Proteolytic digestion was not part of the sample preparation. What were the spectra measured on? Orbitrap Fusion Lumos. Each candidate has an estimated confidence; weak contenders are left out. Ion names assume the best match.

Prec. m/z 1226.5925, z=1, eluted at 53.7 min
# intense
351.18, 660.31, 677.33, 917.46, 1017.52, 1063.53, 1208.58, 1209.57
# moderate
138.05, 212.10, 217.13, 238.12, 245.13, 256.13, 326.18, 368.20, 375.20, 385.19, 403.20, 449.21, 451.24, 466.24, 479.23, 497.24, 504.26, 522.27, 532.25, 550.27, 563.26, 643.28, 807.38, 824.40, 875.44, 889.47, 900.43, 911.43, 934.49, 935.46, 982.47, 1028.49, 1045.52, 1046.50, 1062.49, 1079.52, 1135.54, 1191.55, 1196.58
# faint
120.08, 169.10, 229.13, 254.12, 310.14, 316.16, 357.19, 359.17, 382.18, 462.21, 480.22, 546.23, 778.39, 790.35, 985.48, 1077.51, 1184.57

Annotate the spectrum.
310.14 y2 +QY, 466.24 y3 +R, 677.33 y5 +PN, 824.40 y6 +F, 911.43 y7 +S, 982.47 y8 +A, 1079.52 y9 +P, 245.13 b2 +FP, 316.16 b3 +A, 403.20 b4 +S, 550.27 b5 +F, 917.46 b8 +PNR, 1045.52 b9 +Q, 660.31 y5-NH3, 807.38 y6-NH3, 1062.49 y9-NH3, 532.25 b5-H2O, 900.43 b8-NH3, 1028.49 b9-NH3, 217.13 a2, 375.20 a4, 522.27 a5, 1017.52 a9, 1208.58 parent-H2O, 1209.57 parent-NH3, 169.10 int. PA, 212.10 int. PN, 238.12 int. PAS-H2O, 256.13 int. PAS, 359.17 int. FPN, 368.20 int. PNR, 120.08 Imm-F

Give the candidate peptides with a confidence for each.
FPASFPNRQY (prob. 99%)

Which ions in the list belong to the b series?
b2, b3, b4, b5, b8 and b9.